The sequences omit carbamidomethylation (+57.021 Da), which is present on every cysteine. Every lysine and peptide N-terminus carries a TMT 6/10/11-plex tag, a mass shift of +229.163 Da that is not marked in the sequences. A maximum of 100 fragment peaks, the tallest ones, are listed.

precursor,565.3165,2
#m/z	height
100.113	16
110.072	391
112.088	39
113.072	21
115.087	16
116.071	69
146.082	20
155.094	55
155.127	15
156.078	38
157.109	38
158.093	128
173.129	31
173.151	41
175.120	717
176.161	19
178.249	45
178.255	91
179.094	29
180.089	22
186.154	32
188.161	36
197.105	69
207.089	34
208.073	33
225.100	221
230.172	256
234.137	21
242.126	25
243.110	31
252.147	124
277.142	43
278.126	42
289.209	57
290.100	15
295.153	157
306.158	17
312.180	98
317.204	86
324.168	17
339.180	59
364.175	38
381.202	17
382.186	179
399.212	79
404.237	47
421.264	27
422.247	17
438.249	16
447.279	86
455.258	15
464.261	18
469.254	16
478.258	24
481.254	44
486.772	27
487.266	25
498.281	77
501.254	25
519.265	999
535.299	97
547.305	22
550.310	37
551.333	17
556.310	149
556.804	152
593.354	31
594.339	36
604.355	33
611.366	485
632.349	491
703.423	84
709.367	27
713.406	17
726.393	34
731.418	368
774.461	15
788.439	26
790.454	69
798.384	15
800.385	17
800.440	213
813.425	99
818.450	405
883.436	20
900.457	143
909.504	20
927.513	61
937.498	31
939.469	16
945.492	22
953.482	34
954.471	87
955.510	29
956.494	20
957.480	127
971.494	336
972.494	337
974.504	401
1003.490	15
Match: SSDIVSHR, 0.99
PTMs: only the fixed ones; Molecular formula: C44[13C]4H81N14[15N]O16; Calculated mass: 1128.6090 Da; Mass error: +8.3 ppm; Explained intensity: 68%; Bonds covered: 7 of 7; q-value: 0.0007; Source protein: AAA ATPase (Dhaf_2031, B8FRF3); Taxon: Desulfitobacterium hafniense; Order not fixed by the main ion series: none
Peak assignments:
| m/z | ion |
|---|---|
| 110.072 | imm H |
| 112.088 | imm R-NH3 |
| 157.109 | y1-H2O |
| 158.093 | y1-NH3 |
| 175.120 | y1 |
| 197.105 | int SH-CO |
| 207.089 | int SH-H2O |
| 225.100 | int SH |
| 230.172 | intact tag |
| 289.209 | a1 |
| 295.153 | y2-NH3 |
| 306.158 | int VSH-H2O |
| 312.180 | y2 |
| 317.204 | b1 |
| 324.168 | int VSH |
| 381.202 | y3-H2O |
| 382.186 | y3-NH3 |
| 399.212 | y3 |
| 404.237 | b2 |
| 469.254 | b7-H2O++ |
| 478.258 | b7++ |
| 481.254 | y4-NH3 |
| 498.281 | y4 |
| 501.254 | b3-H2O |
| 519.265 | b3 |
| 556.310 | parent-H2O++ |
| 556.804 | parent-NH3++ |
| 593.354 | y5-H2O |
| 594.339 | y5-NH3 |
| 604.355 | a4 |
| 611.366 | y5 |
| 632.349 | b4 |
| 703.423 | a5 |
| 709.367 | y6-NH3 |
| 713.406 | b5-H2O |
| 726.393 | y6 |
| 731.418 | b5 |
| 790.454 | a6 |
| 800.440 | b6-H2O |
| 813.425 | y7 |
| 818.450 | b6 |
| 927.513 | a7 |
| 937.498 | b7-H2O |
| 955.510 | b7 |

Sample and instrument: The sample was sourced from Desulfitobacterium hafniense DCB-2. The sample: strain: DCB-2; material: cells; extract: OFF-Gel peptide fraction; fraction: 10. Digest: trypsin. MS/MS on Orbitrap Fusion Lumos, fragmentation by HCD.